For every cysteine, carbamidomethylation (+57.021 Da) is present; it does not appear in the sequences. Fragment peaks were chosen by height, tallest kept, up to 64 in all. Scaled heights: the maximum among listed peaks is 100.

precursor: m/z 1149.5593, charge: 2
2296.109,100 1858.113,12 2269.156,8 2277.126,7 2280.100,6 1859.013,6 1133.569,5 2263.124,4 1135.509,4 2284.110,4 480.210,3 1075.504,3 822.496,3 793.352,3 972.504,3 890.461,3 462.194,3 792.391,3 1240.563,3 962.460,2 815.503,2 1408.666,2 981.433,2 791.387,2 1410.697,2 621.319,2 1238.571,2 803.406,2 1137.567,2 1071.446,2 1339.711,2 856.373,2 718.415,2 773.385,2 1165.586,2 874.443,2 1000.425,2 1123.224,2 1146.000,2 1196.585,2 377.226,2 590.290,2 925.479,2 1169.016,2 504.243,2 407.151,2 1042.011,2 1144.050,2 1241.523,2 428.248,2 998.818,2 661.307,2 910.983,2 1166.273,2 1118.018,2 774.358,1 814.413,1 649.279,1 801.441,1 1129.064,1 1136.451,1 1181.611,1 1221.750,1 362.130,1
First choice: TNYTPTLVVAYGGPAGDPYWR (good, 90%)
Modifications: none; Calculated mass: 2297.1117 Da; Error: -3.3 ppm; Intensity explained: 13%; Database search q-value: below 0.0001; Protein: TolB protein (CCNA_00115, A0A0H3C2S9); Taxon: Caulobacter vibrioides; Measured neutral mass: 2297.104 Da
Fragment annotation: 480.210 [b4] | 1075.504 [y10] | 793.352 [y6] | 972.504 [b9-NH3] | 890.461 [b8] | 462.194 [b4-H2O] | 1408.666 [y13] | 791.387 [b7] | 621.319 [y4] | 1238.571 [y11] | 773.385 [b7-H2O] | 1042.011 [y19²⁺] | 774.358 [b7-NH3] | 362.130 [b3-NH3]

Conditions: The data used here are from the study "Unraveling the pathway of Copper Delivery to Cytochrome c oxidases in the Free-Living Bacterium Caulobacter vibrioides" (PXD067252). Sample from Caulobacter vibrioides NA1000. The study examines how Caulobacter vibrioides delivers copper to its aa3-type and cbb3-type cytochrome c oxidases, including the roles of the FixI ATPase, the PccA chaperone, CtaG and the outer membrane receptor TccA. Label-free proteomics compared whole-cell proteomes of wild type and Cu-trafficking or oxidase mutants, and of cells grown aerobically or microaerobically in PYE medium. Sample conditions: strain: NA1000; material: whole cells. Peptides were produced with trypsin as the protease. Acquisition instrument: timsTOF Pro.